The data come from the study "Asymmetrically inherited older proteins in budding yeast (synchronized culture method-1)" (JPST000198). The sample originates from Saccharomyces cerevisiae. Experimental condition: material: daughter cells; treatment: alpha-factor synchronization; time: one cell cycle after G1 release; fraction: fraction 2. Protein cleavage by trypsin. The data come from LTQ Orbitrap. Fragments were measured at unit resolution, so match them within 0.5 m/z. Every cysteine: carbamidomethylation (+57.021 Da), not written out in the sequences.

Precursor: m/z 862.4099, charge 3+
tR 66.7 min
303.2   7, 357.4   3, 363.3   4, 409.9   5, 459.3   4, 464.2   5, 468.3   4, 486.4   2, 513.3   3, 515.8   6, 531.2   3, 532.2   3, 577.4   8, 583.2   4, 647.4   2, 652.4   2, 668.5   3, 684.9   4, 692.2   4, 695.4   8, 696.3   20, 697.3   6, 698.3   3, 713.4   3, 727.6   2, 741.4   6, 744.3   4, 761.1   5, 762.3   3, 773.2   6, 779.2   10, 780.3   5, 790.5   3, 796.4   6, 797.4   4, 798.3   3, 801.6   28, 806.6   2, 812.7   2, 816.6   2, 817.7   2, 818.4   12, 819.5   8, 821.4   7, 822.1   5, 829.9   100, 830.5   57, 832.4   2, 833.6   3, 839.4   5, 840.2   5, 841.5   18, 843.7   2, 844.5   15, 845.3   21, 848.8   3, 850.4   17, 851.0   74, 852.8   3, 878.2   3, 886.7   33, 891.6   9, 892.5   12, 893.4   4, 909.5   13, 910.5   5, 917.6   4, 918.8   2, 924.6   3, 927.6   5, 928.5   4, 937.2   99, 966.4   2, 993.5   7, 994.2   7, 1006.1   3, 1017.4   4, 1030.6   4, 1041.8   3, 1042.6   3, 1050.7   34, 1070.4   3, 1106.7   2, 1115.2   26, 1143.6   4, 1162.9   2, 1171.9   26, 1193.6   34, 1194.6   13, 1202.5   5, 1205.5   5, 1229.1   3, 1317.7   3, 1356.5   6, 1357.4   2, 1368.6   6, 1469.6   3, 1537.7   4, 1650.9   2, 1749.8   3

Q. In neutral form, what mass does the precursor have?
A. It is 2584.208 Da, since (m/z − 1.00728) × 3 gives that value.

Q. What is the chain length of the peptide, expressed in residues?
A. It has 24 residues.

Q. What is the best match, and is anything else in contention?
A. QDIENLTIGGGNNNDIVGNDNDKR [0.99]

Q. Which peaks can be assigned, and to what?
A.
303.2,y2
468.3,b4-H2O
486.4,b4
583.2,b5-NH3
647.4,y5
696.3,b6-NH3
697.3,b6-NH3 isotope
713.4,b6
796.4,b7-H2O
801.6,y15^2+
818.4,y7
819.5,y7 isotope
829.9,y16^2+
886.7,y17^2+
909.5,b8-H2O
927.6,b8
937.2,y18^2+
993.5,y19^2+
1030.6,y9
1050.7,y20^2+
1115.2,y21^2+
1171.9,y22^2+
1229.1,y23^2+

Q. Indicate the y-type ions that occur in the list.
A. y2, y5, y7, y9, y15, y16, y17, y18, y19, y20, y21, y22 and y23.

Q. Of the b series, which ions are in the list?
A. b4, b6 and b8.

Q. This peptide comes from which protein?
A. Chromatin structure-remodeling complex subunit RSC4 (RSC4, Q02206), residues 561 to 584.

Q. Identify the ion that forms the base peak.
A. The peak at m/z 829.9 is the ion y16^2+, which here means the last 16 residues (GGGNNNDIVGNDNDKR), charge 2+.